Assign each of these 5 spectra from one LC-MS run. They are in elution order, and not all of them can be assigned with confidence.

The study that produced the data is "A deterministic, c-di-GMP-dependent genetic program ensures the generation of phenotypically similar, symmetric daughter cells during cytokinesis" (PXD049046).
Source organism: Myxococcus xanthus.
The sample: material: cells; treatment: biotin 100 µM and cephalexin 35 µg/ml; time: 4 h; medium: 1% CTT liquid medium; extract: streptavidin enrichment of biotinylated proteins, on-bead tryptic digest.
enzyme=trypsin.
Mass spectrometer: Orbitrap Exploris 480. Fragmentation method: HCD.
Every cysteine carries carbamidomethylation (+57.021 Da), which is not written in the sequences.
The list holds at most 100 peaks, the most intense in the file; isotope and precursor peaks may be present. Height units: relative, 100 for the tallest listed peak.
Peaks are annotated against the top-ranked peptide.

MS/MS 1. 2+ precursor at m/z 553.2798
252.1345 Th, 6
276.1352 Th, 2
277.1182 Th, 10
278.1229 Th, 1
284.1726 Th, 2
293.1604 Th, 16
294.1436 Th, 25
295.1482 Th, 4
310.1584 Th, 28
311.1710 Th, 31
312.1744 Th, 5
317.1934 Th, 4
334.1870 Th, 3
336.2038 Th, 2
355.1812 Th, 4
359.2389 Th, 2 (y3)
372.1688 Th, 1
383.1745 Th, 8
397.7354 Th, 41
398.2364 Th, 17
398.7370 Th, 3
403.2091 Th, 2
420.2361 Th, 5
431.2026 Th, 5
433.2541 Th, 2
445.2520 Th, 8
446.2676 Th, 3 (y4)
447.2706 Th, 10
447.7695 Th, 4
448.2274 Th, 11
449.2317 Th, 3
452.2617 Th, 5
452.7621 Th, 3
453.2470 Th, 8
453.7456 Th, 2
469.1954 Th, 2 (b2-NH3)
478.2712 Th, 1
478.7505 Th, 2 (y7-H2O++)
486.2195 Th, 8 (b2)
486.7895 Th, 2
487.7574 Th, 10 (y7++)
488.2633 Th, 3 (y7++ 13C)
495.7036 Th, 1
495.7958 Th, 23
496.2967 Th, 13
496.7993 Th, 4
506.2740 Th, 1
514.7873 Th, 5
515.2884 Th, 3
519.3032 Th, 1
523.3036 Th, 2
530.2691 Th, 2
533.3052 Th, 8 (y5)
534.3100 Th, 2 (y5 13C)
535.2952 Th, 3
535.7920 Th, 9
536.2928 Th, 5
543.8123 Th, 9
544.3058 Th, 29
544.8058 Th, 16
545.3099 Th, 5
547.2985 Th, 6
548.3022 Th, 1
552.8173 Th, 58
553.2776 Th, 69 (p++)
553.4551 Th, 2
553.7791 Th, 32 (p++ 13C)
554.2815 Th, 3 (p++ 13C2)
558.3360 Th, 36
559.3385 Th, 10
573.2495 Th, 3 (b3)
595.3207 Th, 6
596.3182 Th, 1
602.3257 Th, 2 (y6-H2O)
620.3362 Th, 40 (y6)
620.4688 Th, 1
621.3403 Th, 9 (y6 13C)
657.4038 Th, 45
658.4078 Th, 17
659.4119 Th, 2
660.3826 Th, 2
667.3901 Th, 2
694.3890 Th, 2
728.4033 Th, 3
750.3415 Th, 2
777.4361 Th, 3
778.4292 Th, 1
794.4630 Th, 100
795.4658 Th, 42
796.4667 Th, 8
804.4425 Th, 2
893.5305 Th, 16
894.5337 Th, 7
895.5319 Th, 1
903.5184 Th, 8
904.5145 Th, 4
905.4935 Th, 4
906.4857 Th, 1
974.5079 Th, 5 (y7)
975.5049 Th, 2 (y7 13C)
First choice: MK(bio)SSSIAR 0.40

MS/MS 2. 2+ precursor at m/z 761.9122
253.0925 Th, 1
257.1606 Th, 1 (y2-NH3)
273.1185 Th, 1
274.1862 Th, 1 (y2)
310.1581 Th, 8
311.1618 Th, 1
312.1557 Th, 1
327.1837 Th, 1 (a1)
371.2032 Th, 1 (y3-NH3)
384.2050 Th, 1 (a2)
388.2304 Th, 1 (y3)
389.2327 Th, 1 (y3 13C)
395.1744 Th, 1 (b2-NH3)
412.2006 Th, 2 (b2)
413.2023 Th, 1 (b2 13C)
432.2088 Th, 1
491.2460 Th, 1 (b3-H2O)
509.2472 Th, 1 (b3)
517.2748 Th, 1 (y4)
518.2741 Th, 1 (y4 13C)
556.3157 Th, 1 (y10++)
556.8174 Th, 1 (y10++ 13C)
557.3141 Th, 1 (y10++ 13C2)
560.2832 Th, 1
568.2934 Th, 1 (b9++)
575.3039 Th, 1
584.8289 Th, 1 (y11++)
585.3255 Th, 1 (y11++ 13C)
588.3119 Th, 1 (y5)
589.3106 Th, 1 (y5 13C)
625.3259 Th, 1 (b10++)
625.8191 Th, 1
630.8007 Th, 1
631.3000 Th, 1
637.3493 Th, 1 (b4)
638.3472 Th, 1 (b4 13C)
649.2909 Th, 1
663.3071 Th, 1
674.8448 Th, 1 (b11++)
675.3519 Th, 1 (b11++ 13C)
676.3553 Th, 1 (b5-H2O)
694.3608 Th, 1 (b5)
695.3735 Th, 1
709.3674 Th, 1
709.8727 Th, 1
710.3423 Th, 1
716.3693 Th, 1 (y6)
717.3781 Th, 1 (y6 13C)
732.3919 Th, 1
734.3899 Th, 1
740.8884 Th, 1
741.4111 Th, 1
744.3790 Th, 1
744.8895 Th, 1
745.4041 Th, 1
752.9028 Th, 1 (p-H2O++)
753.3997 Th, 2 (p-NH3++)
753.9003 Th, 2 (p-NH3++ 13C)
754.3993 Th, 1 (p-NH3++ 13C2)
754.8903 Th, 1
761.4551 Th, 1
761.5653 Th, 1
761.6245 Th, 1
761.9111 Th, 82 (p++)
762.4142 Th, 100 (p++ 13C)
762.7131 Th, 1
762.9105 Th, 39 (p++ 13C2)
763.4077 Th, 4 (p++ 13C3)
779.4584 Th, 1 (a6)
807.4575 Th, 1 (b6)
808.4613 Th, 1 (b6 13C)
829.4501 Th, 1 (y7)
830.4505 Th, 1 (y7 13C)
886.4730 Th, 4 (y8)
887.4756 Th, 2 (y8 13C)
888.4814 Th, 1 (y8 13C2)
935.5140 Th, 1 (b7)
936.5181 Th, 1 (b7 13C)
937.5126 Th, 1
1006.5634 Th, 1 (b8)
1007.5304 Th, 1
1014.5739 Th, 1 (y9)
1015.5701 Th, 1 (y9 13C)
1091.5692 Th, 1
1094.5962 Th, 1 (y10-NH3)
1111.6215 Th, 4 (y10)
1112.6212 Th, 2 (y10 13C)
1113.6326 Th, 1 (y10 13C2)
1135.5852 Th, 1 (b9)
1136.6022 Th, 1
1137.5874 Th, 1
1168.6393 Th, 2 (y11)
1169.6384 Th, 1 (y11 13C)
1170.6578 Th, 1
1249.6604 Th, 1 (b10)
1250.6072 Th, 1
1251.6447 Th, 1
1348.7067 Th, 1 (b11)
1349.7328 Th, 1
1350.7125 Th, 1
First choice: K(bio)GPKGLQAENVR 0.90
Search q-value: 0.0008

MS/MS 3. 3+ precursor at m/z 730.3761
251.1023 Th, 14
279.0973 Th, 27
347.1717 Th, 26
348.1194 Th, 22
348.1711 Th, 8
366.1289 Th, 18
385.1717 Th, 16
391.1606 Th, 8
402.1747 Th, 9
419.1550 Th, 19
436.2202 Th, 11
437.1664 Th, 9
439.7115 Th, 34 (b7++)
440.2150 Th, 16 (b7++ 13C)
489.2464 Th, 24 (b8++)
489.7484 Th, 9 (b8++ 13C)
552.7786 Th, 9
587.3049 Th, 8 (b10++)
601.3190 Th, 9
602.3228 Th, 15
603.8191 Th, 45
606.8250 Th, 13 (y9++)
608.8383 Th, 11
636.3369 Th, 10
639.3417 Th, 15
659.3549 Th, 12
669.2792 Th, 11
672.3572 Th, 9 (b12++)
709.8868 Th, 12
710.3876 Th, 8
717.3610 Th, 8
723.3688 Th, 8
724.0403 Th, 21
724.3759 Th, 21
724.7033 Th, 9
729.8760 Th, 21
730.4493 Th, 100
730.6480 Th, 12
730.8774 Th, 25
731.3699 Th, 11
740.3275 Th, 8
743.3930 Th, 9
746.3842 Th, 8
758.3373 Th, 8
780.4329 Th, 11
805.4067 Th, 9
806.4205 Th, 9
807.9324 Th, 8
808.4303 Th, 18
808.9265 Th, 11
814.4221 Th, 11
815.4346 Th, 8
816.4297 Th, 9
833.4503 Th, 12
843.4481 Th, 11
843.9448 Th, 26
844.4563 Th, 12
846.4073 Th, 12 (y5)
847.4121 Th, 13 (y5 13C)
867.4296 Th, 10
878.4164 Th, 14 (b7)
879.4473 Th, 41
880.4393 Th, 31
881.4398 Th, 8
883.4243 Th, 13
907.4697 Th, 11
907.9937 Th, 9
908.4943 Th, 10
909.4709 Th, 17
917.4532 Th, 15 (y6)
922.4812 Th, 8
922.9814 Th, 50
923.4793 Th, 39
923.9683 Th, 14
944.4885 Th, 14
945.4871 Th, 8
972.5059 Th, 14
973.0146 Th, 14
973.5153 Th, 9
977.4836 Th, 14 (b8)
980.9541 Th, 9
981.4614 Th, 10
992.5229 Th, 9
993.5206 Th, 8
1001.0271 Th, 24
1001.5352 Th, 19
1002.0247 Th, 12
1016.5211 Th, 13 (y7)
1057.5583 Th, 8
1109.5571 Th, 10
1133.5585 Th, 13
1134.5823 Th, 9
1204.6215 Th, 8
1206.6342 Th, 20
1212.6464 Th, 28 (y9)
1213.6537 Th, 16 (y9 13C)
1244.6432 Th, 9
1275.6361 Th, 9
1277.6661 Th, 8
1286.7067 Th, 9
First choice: HLFEVHDVPVVASK(bio)ETR 0.40

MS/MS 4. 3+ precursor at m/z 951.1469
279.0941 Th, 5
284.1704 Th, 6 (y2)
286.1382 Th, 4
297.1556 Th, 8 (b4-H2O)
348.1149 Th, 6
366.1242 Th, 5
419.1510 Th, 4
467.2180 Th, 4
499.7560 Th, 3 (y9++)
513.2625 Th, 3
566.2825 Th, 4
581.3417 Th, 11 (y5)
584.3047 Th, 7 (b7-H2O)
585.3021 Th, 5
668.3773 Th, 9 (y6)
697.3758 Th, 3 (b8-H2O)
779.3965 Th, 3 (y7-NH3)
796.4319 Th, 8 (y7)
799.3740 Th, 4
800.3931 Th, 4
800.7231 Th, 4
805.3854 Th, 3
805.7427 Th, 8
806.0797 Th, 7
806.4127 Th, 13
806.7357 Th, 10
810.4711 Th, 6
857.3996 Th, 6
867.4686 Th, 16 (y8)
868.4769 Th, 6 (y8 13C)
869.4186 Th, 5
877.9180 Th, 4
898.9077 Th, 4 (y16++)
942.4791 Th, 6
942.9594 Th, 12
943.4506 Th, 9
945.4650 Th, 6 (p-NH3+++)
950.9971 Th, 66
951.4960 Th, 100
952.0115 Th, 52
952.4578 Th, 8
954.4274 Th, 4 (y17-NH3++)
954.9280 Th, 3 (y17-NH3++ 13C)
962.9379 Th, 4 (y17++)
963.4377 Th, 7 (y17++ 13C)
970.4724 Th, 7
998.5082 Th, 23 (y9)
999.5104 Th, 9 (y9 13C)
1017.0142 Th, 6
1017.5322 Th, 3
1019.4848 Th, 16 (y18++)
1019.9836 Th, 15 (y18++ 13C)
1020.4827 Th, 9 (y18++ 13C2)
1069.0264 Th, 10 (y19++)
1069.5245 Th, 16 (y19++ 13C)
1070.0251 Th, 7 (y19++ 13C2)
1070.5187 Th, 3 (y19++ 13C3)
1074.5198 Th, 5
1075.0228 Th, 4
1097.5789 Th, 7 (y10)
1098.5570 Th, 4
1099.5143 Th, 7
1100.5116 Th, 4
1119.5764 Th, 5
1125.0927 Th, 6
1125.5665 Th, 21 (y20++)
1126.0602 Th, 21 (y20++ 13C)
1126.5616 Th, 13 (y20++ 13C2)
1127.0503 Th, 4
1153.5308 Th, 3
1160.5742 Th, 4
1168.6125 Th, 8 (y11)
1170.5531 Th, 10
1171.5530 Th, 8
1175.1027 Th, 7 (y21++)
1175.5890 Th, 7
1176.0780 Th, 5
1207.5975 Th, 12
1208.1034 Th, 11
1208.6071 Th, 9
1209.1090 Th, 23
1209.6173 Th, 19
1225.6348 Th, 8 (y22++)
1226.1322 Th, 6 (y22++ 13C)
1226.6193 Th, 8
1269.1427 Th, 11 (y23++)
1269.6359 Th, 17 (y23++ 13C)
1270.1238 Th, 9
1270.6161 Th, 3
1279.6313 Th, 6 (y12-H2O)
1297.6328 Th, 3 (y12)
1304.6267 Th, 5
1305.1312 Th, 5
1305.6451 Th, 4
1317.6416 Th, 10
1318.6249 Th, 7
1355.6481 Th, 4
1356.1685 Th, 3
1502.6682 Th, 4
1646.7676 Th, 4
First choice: AATASTVLVLQQSDFEAVMAQSPSLHK, carrying a sodium ion in place of a proton (+21.982 Da) at an undetermined site 0.90
Protein match: Cyclic nucleotide-binding domain protein (MXAN_6248, Q1CYZ6); Position in protein: 181-207

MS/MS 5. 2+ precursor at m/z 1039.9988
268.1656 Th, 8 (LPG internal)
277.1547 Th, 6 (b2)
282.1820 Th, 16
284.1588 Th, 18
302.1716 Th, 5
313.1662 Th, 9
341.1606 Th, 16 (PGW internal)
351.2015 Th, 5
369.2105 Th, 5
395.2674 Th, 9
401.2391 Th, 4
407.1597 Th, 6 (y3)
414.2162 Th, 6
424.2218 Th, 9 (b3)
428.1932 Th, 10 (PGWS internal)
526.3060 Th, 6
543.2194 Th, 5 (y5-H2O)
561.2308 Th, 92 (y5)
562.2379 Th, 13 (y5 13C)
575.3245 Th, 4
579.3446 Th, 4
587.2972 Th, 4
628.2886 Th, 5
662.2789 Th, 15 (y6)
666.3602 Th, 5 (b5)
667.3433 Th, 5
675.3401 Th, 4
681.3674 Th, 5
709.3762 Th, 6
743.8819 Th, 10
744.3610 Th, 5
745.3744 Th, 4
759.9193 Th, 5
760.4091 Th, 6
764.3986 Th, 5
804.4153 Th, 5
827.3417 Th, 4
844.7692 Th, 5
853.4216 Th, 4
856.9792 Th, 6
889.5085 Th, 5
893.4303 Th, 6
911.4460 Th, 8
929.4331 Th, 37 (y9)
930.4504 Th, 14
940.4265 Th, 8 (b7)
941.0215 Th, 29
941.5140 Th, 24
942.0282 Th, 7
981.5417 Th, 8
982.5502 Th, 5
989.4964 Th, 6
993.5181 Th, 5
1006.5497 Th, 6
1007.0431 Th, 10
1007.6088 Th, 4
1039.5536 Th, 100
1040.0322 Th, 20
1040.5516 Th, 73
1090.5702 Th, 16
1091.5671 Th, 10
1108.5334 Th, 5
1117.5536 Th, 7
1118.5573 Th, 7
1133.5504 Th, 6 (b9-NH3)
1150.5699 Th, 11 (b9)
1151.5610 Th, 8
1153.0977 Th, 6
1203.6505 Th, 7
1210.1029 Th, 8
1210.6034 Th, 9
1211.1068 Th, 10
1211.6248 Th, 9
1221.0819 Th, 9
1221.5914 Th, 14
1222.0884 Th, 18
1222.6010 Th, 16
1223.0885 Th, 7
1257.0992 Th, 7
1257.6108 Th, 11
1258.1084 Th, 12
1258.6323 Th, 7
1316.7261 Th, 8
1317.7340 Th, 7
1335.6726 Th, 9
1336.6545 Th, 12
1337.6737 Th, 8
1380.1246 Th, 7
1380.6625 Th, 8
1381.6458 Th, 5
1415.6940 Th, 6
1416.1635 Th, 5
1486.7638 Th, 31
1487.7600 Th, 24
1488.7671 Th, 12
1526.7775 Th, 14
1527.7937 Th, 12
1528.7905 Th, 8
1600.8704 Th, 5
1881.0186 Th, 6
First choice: IYFIECNPLPGLTPGWSD 0.90
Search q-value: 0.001